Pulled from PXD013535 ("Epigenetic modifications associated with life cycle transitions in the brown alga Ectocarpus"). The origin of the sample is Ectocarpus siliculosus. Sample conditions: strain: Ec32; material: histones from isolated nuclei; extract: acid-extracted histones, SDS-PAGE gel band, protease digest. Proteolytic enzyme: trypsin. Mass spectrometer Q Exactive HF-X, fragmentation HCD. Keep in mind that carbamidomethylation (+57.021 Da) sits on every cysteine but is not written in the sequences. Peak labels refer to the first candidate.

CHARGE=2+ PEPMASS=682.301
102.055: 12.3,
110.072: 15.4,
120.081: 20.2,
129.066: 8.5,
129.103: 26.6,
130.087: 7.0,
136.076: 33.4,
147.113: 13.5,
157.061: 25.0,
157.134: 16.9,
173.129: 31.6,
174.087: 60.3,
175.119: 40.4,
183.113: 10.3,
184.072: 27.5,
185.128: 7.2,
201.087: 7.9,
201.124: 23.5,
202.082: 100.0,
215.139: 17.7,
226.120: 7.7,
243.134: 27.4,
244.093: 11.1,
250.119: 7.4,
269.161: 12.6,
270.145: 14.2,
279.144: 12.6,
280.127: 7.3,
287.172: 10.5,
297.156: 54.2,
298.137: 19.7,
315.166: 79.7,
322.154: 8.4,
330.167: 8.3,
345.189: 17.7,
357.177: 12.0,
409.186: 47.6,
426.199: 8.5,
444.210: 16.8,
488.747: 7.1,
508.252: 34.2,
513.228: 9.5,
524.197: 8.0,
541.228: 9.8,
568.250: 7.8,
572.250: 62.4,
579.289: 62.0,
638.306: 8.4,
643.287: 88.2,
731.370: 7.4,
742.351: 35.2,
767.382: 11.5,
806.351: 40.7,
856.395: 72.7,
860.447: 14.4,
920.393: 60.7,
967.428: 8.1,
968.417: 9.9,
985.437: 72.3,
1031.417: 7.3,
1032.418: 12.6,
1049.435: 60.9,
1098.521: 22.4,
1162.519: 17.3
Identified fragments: 102.055 imm E, 136.076 imm Y, 173.129 SL-CO internal, 174.087 a2, 175.119 y1, 183.113 SL-H2O internal, 184.072 b2-H2O, 201.124 SL internal, 202.082 b2, 215.139 LE-CO internal, 243.134 LE internal, 244.093 EN internal, 287.172 a3, 297.156 b3-H2O, 298.137 b3-NH3, 315.166 b3, 322.154 y2, 330.167 SLE internal, 345.189 y3-CH4SO, 357.177 LEN internal, 409.186 y3, 426.199 b4-H2O, 444.210 b4, 508.252 y4-CH4SO, 541.228 b5-NH3, 572.250 y4, 579.289 y5-CH4SO, 643.287 y5, 742.351 y6-CH4SO, 806.351 y6, 856.395 y7-CH4SO, 920.393 y7, 985.437 y8-CH4SO, 1031.417 y8-H2O, 1032.418 y8-NH3, 1049.435 y8, 1098.521 y9-CH4SO, 1162.519 y9
Putative IDs: {"NSLENYAYSM[Oxidation]R": "99%"}
Mods: oxidation on M10; Calculated monoisotopic mass: 1362.5874 Da; Share of listed intensity explained: 82%; Bonds covered: 9 of 10